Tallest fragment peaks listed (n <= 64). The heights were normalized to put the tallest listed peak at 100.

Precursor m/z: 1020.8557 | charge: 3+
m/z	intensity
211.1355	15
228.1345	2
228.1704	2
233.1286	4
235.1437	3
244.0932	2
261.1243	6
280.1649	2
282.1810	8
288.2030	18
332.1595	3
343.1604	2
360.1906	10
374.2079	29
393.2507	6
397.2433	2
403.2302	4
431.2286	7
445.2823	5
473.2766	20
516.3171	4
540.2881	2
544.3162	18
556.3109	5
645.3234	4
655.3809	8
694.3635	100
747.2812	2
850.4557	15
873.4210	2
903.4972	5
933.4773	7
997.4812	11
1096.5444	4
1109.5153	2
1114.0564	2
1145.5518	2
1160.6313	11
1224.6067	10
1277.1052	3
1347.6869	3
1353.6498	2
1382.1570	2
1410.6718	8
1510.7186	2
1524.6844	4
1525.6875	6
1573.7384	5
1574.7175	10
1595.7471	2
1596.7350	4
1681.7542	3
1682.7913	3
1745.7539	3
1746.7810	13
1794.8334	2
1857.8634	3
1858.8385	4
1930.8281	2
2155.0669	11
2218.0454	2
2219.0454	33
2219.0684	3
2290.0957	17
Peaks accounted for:
- y(2), 288.2030
- y(3), 403.2302
- y(4), 540.2881
- y(6), 694.3635
- y(8), 850.4557
- y(9), 997.4812
- y(10), 1096.5444
- y(12), 1224.6067
- y(13), 1353.6498
- y(14), 1410.6718
- y(15), 1573.7384
- y(17), 1745.7539
- y(18), 1858.8385
- y(21), 2218.0454
- y(21)²⁺, 1109.5153
- b(4), 397.2433
- b(3)-H2O, 282.1810
- b(6)-H2O, 655.3809
- GAV internal, 228.1345
- GEG internal, 244.0932
- APY internal, 332.1595
- PYV internal, 360.1906
- PIY internal, 374.2079
- YVAP internal, 431.2286
- PIYV internal, 473.2766
- PYVLGD internal, 645.3234
Candidates:
  VSLPIYVAPYVLGDYGEGAVM[Oxidation]GVPGHDLR [very strong]
PTMs: oxidation on M21 | Chemical formula: C140H214N34O41S | Mass error: +0.9 ppm | Explained intensity: 55% | Bonds covered: 15 of 28 | From protein: leucine--tRNA ligase (SMACR_02658, A0A8S9A836) | Residues: 383-411 | Precursor neutral mass: 3059.545 Da

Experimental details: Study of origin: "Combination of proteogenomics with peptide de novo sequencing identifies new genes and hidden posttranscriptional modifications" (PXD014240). Derived from Sordaria macrospora. Conditions of this sample: strain: R19027 (wild type); genotype: wild type; genome: PRJNA391581; material: mycelium; time: 7 days; medium: BMM liquid medium; method: trypsin digestion, pH 8. The protein sample was treated with trypsin for digestion.